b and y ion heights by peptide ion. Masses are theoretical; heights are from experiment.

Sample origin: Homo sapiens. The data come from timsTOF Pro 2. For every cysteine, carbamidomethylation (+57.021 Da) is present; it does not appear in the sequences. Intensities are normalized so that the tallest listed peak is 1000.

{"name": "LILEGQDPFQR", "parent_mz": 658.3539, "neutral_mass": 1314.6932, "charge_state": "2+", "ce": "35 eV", "ions": {"227.175": [232, "b2"], "303.178": [532, "y2"], "340.259": [393, "b3"], "469.302": [307, "b4"], "547.299": [450, "y4"], "654.382": [485, "b6"], "662.326": [427, "y5"], "769.409": [195, "b7"], "790.384": [386, "y6"], "847.406": [730, "y7"], "976.448": [314, "y8"], "1089.532": [1000, "y9"]}}

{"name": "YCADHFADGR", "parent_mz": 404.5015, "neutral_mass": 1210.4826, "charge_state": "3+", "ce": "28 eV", "ions": {"324.101": [367, "b2"], "351.670": [512, "y6++"], "397.650": [105, "b6++"], "409.183": [541, "y7++"], "418.204": [384, "y4"], "444.702": [748, "y8++"], "524.717": [1000, "y9++"], "565.273": [679, "y5"], "702.332": [420, "y6"], "817.359": [167, "y7"], "888.396": [312, "y8"]}}

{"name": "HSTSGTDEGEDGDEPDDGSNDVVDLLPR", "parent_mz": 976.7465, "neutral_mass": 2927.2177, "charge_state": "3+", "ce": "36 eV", "ions": {"272.172": [1000, "y2"], "385.256": [839, "y3"], "498.340": [778, "y4"], "571.247": [611, "b6"], "587.218": [673, "b12++"], "613.367": [284, "y5"], "709.253": [994, "b14++"], "712.435": [901, "y6"], "756.370": [951, "y14++"], "811.504": [593, "y7"], "815.293": [481, "b16++"], "901.317": [463, "b18++"], "964.429": [846, "y18++"], "1001.381": [599, "b10"], "1040.573": [130, "y9"], "1108.902": [661, "b22++"], "1127.605": [161, "y10"], "1302.047": [629, "y25++"], "1417.499": [549, "b14"]}}

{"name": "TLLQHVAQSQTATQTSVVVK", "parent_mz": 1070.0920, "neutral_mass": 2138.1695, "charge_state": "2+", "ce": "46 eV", "ions": {"345.250": [850, "y3"], "531.350": [594, "y5"], "593.341": [531, "b5"], "692.409": [1000, "b6"], "760.456": [500, "y7"], "891.505": [650, "b8"]}}

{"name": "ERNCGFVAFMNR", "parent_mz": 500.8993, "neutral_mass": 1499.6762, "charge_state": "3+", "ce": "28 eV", "ions": {"420.202": [538, "y3"], "567.271": [1000, "y4"], "608.273": [527, "y10++"], "617.246": [495, "b5"], "638.308": [793, "y5"], "737.376": [489, "y6"], "764.314": [804, "b6"], "863.383": [315, "b7"], "934.420": [310, "b8"]}}

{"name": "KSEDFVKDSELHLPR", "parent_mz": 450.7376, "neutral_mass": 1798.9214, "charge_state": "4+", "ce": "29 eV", "ions": {"261.661": [1000, "y4++"], "272.172": [526, "y2"], "345.177": [725, "b3"], "385.256": [502, "y3"], "460.204": [875, "b4"], "475.235": [433, "b8++"], "483.754": [684, "y8++"], "522.315": [328, "y4"], "547.801": [696, "y9++"], "597.336": [773, "y10++"], "607.272": [530, "b5"], "635.399": [344, "y5"], "706.341": [405, "b6"], "708.344": [494, "b12++"], "764.441": [283, "y6"], "851.473": [219, "y7"], "949.463": [373, "b8"], "966.500": [324, "y8"], "1094.595": [279, "y9"], "1193.664": [312, "y10"]}}

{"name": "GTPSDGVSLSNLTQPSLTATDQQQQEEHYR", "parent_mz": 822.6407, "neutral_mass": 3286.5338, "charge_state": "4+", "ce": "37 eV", "ions": {"338.182": [697, "y2"], "343.161": [671, "b4"], "475.241": [503, "y3"], "614.278": [736, "b7"], "701.310": [794, "b8"], "733.326": [503, "y5"], "766.840": [419, "y12++"], "814.394": [465, "b9"], "861.385": [400, "y6"], "901.426": [491, "b10"], "965.948": [1000, "y16++"], "989.444": [245, "y7"], "1015.469": [549, "b11"], "1029.977": [884, "y17++"], "1128.553": [742, "b12"]}}

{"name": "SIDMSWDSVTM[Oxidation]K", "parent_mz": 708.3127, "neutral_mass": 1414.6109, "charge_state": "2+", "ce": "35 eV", "ions": {"294.148": [458, "y2"], "316.150": [1000, "b3"], "395.196": [250, "y3"], "447.191": [171, "b4"], "494.264": [306, "y4"], "534.223": [629, "b5"], "581.296": [396, "y5"], "696.323": [570, "y6"], "835.329": [208, "b7"], "882.403": [309, "y7"], "969.435": [458, "y8"], "1100.475": [329, "y9"], "1215.502": [320, "y10"]}}

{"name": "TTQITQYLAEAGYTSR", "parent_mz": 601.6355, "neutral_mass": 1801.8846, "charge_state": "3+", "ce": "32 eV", "ions": {"331.161": [487, "b3"], "363.199": [833, "y3"], "444.245": [312, "b4"], "526.262": [632, "y4"], "583.283": [814, "y5"], "654.321": [1000, "y6"], "673.352": [461, "b6"], "783.363": [409, "y7"], "836.415": [379, "b7"], "854.400": [487, "y8"], "949.499": [532, "b8"], "967.484": [301, "y9"], "1020.536": [212, "b9"], "1130.548": [294, "y10"]}}

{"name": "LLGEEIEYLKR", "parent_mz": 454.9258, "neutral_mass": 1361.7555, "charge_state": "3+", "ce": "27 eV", "ions": {"227.175": [290, "b2"], "290.184": [307, "y4++"], "303.214": [229, "y2"], "411.248": [307, "y6++"], "416.298": [453, "y3"], "475.769": [313, "y7++"], "540.290": [472, "y8++"], "542.282": [216, "b5"], "568.801": [994, "y9++"], "579.361": [892, "y4"], "625.343": [415, "y10++"], "708.404": [1000, "y5"], "821.488": [169, "y6"], "950.531": [394, "y7"], "1079.573": [206, "y8"], "1136.595": [131, "y9"]}}

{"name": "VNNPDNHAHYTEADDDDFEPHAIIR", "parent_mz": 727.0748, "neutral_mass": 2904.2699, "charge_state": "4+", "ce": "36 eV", "ions": {"288.203": [281, "y2"], "305.195": [436, "y5++"], "328.162": [153, "b3"], "353.722": [247, "y6++"], "401.287": [201, "y3"], "425.214": [181, "b4"], "472.324": [211, "y4"], "500.223": [322, "b9++"], "549.291": [334, "y9++"], "581.755": [291, "b10++"], "606.804": [268, "y10++"], "609.383": [284, "y5"], "654.284": [249, "b6"], "664.318": [140, "y11++"], "706.436": [562, "y6"], "732.319": [196, "b13++"], "757.350": [1000, "y13++"], "835.478": [146, "y7"], "847.346": [232, "b15++"], "862.380": [164, "b8"], "953.926": [240, "y16++"], "962.372": [189, "b17++"], "982.547": [153, "y8"], "999.439": [232, "b9"], "1022.456": [136, "y17++"], "1162.502": [65, "b10"], "1442.655": [237, "y12"], "1642.734": [162, "y14"]}}

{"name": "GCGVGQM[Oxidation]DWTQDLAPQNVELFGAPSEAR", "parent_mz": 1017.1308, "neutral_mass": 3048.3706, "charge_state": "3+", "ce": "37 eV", "ions": {"559.283": [858, "y5"], "630.321": [444, "y6"], "687.342": [1000, "y7"], "757.884": [839, "y14++"], "793.402": [969, "y15++"], "834.410": [333, "y8"], "1076.537": [519, "y10"], "1289.648": [444, "y12"]}}

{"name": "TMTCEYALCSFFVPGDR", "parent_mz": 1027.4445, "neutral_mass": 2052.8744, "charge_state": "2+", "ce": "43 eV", "ions": {"444.220": [429, "y4"], "494.174": [480, "b4"], "543.289": [889, "y5"], "623.216": [439, "b5"], "786.280": [596, "b6"], "837.425": [616, "y7"], "924.457": [929, "y8"], "970.401": [955, "b8"], "1084.488": [1000, "y9"], "1197.572": [616, "y10"]}}